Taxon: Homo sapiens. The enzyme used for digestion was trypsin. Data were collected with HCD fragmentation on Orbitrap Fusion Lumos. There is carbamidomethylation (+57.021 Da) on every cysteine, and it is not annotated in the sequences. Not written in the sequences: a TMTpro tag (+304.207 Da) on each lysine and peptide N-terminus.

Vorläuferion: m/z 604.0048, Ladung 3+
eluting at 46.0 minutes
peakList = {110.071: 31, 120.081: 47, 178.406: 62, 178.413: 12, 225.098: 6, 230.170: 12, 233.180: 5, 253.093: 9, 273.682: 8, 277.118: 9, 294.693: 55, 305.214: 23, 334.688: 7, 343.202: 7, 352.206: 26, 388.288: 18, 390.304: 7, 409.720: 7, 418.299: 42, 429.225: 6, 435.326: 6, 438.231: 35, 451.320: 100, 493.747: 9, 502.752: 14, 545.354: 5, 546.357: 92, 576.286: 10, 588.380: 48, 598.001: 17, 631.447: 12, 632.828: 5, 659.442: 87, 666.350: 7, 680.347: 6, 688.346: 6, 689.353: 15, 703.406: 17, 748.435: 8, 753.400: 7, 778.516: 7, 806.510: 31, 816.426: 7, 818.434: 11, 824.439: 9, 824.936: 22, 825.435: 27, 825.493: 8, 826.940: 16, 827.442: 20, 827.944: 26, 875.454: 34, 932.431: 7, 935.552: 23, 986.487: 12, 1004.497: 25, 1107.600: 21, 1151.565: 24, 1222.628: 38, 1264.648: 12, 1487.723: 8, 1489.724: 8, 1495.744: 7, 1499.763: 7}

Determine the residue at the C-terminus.
Lysine, written K.

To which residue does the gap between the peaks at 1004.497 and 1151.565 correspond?
gap=147.068; residue=phenylalanine (F); residue mass=147.068

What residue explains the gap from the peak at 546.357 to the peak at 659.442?
The peaks are 113.085 apart, matching leucine or isoleucine (L/I) with residue mass 113.084.

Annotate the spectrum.
451.320: y1 +K | 588.380: y2 +H | 294.693: y2++ | 703.406: y3 +D | 352.206: y3++ | 818.434: y4 +D | 409.720: y4++ | 875.454: y5 +G | 438.231: y5++ | 1004.497: y6 +E | 502.752: y6++ | 1151.565: y7 +F | 576.286: y7++ | 1264.648: y8 +L | 632.828: y8++ | 418.299: b1 +L | 546.357: b2 +Q | 659.442: b3 +L | 806.510: b4 +F | 935.552: b5 +E | 1107.600: b7 +GD | 1222.628: b8 +D | 680.347: b9++ +H | 343.202: y3-H2O++ | 429.225: y5-H2O++ | 986.487: y6-H2O | 493.747: y6-H2O++ | 688.346: y9-NH3++ | 390.304: a1 | 631.447: a3 | 778.516: a4 | 598.001: p-H2O+++ | 225.098: internal DH-CO | 253.093: internal DH | 277.118: internal FE | 110.071: immonium H | 120.081: immonium F | 305.214: intact tag

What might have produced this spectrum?
  LQLFEGDDHK [confident, 99%]

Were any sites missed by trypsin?
It has none.